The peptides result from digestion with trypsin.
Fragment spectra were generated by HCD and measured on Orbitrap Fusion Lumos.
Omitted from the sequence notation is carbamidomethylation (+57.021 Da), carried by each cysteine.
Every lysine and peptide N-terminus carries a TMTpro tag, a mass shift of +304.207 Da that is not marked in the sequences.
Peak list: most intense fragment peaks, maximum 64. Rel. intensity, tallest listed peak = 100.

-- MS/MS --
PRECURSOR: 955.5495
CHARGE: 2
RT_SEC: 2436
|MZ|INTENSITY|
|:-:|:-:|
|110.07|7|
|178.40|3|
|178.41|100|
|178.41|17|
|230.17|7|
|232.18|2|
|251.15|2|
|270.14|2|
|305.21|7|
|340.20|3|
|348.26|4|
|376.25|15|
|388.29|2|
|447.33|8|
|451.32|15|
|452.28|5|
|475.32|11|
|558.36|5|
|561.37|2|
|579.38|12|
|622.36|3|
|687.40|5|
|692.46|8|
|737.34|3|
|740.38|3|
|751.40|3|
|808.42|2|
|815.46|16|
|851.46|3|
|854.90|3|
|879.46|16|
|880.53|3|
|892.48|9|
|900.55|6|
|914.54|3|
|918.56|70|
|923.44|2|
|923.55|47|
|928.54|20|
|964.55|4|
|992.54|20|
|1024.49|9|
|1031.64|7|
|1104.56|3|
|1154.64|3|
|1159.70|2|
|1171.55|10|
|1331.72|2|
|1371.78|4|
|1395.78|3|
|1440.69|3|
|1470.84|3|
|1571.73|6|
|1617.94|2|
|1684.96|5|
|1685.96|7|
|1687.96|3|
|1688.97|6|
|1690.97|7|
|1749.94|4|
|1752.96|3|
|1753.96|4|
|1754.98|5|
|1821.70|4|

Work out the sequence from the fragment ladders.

The precursor m/z of 955.5495 at charge 2+ translates to a neutral mass of 1909.084 Da.

y ladder, read from the C-terminal end, beginning with water plus a proton (19.018):
y1 451.32: +432.30 = K(+304.21)
y2 579.38: +128.06 = Q
y3 692.46: +113.08 = L/I
y5 918.56: +226.10 = a gap that fits E + P (order open)
y6 1031.64: +113.08 = L/I
y7 1159.70: +128.06 = Q
Last y -> MH+ (whole peptide): 750.39 = residues left unassigned

From a start of one proton (1.007), the b ions read from the N-terminal end:
b1 376.25: +375.24 = A with the terminal +304.21
b2 475.32: +99.07 = V
b3 622.36: +147.04 = M(+15.99)
b4 751.40: +129.04 = E
b5 879.46: +128.06 = Q
b6 992.54: +113.08 = L/I
b ion 1331.72: +339.18 = residues left unassigned
From the end of the b ladder to the whole peptide (MH+, less water): 560.36 = a gap that fits K(+304.21) + Q (order open)

Result: AVM[Oxidation]EQL<226.10>LQK, incomplete where a mass is shown. Each L may be isoleucine.

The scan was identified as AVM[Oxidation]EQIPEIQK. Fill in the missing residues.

226.10 = PE (calculated 226.095)
The whole peptide comes to 1909.084 Da, against 1909.084 measured.

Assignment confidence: 0.99
Marked peaks: {"cleaved tag": 305.21, "a1": 348.26, "b1": 376.25, "a2": 447.33, "y1": 451.32, "b2": 475.32, "b3-CH4SO": 558.36, "y2-H2O": 561.37, "y2": 579.38, "b3": 622.36, "b4-CH4SO": 687.40, "y3": 692.46, "b4": 751.40, "b5-CH4SO": 815.46, "a5": 851.46, "b5": 879.46, "y5-H2O": 900.55, "y5": 918.56, "prec-CH4SO++": 923.55, "b6-CH4SO": 928.54, "a6": 964.55, "b6": 992.54, "y6": 1031.64, "b8-CH4SO": 1154.64, "y7": 1159.70, "b9": 1331.72, "y9-CH4SO": 1371.78, "b10-CH4SO": 1395.78, "y10-CH4SO": 1470.84}